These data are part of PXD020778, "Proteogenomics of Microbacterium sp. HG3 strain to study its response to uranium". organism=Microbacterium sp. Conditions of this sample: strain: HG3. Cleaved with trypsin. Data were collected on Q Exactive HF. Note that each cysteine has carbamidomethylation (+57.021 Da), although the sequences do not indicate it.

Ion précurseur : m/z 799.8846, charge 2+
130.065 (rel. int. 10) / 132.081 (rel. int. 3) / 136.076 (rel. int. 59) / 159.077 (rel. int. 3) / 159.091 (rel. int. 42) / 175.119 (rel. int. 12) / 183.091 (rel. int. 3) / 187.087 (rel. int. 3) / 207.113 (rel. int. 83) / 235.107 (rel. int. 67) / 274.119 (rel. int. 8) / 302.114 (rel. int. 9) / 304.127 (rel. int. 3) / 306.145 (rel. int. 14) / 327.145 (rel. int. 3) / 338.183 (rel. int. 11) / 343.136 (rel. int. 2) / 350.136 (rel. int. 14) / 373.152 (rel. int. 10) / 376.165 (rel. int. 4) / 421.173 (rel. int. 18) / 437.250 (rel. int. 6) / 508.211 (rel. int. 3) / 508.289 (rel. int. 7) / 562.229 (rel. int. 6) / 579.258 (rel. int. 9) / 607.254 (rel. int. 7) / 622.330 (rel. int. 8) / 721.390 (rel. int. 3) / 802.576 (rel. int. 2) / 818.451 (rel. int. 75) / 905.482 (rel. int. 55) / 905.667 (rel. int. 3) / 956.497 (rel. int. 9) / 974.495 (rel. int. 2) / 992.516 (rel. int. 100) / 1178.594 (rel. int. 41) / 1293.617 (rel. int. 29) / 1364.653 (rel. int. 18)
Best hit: AYADWSSPVNAVYR
How sure: 99%
Mods: none
Elemental formula: C73H103N19O22
Theoretical neutral mass: 1597.7525 Da
Share of listed intensity explained: 92%
Bond coverage: 11 of 13
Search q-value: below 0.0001
Measured neutral mass: 1597.755 Da
Order taken from the database: A1-Y2, P8-V9
Peak labels:
  136.076 immonium Y
  159.091 immonium W
  175.119 y(1)
  207.113 a(2)
  235.107 b(2)
  274.119 int WS
  302.114 int DW
  306.145 b(3)
  338.183 y(2)
  350.136 int YAD
  373.152 int ADW
  421.173 b(4)
  437.250 y(3)
  508.289 y(4)
  579.258 a(5)
  607.254 b(5)
  622.330 y(5)
  818.451 y(7)
  905.482 y(8)
  974.495 y(9)-H2O
  992.516 y(9)
  1178.594 y(10)
  1293.617 y(11)
  1364.653 y(12)